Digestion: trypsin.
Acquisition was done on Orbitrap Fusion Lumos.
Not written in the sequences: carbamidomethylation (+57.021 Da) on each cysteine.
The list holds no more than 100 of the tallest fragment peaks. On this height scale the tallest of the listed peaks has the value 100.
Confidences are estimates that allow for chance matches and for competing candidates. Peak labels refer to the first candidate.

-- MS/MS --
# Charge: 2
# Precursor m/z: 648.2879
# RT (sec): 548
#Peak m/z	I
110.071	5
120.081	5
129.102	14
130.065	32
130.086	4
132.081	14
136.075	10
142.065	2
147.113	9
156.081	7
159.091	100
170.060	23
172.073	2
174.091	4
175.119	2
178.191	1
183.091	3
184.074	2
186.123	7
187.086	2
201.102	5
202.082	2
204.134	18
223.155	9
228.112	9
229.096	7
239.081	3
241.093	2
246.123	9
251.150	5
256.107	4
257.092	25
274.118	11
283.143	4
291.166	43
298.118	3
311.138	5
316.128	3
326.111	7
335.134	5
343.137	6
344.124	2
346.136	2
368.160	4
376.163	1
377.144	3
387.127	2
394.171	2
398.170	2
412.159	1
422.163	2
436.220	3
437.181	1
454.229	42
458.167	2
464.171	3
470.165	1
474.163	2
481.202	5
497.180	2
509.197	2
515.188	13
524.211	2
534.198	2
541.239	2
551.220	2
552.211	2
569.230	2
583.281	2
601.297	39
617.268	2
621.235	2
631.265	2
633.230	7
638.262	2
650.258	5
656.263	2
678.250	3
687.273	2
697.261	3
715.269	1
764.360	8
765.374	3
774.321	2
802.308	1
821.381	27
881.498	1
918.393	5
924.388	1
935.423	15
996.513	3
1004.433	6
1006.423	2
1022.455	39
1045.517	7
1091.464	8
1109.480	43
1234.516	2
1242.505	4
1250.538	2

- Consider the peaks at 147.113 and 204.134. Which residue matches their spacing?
  gap=57.021; residue=glycine (G); residue mass=57.021

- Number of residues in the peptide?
  Residue count: 11.

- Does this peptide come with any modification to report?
  No, none to report.

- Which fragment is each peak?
  147.113 (y1), 204.134 (y2), 291.166 (y3), 454.229 (y4), 601.297 (y5), 764.360 (y6), 821.381 (y7), 935.423 (y8), 1022.455 (y9), 1109.480 (y10), 274.118 (b2), 129.102 (y1-H2O), 130.086 (y1-NH3), 186.123 (y2-H2O), 436.220 (y4-H2O), 583.281 (y5-H2O), 918.393 (y8-NH3), 256.107 (b2-H2O), 343.137 (b3-H2O), 458.167 (b4-NH3), 515.188 (b5-NH3), 678.250 (b6-NH3), 246.123 (a2), 172.073 (int. NG), 202.082 (int. SN), 283.143 (int. YF-CO), 311.138 (int. YF), 335.134 (int. NGY), 346.136 (int. SSNG), 368.160 (int. GYF), 398.170 (int. FYS), 422.163 (int. SNGY), 120.081 (F immonium), 136.075 (Y immonium), 159.091 (W immonium)

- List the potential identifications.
  WSSNGYFYSGK
Estimated probability: 99%